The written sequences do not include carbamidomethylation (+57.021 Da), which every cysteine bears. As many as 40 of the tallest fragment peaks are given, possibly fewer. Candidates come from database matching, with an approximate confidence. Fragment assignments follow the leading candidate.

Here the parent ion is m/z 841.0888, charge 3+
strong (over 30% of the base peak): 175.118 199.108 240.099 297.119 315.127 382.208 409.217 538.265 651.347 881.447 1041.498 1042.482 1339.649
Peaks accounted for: y1+ +R (175.118), y3+ +YA (409.217), y4+ +E (538.265), y5+ +I (651.347), y7+ +MV (881.447), y8+ +C (1041.498), y11+ +GLQ (1339.649), b3+ +EQG (315.127), b2-H2O+ (240.099), b3-H2O+ (297.119), internal PT (199.108)
Top candidate: EQGIPTLGICLGLQCMVIEYAR (45%) or EQGIPTLGLCLGLQCMVIEYAR (45%)
These differ only by I and L, which have the same mass.
Observed mass: 2520.245 Da

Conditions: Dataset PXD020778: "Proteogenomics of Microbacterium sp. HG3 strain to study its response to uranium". The biological source of the sample is Microbacterium sp. Conditions of this sample: strain: HG3. The sample was digested using trypsin. Instrument used: Q Exactive HF.